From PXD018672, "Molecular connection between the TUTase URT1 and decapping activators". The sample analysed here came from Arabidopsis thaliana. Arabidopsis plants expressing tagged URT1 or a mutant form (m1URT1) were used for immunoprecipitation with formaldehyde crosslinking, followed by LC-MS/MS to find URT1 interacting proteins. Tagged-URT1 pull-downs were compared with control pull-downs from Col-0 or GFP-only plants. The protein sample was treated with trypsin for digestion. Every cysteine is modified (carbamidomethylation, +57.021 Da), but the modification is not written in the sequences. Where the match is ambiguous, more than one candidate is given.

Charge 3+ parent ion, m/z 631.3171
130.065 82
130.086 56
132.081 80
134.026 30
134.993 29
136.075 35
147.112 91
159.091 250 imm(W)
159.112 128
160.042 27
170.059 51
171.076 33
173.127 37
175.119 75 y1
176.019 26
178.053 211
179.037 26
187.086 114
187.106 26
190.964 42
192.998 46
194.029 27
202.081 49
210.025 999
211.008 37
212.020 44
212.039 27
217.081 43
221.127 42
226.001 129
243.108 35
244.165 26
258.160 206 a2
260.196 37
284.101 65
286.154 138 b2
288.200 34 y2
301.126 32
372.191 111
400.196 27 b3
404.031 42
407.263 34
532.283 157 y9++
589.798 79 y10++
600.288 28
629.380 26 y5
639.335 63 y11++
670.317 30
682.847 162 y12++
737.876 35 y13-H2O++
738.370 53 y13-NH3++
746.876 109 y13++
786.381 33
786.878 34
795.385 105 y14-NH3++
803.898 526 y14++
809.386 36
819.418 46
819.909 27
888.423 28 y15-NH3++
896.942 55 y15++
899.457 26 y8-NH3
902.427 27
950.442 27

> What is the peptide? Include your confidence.
VWNQSVDFSAEANRLR - high, 99%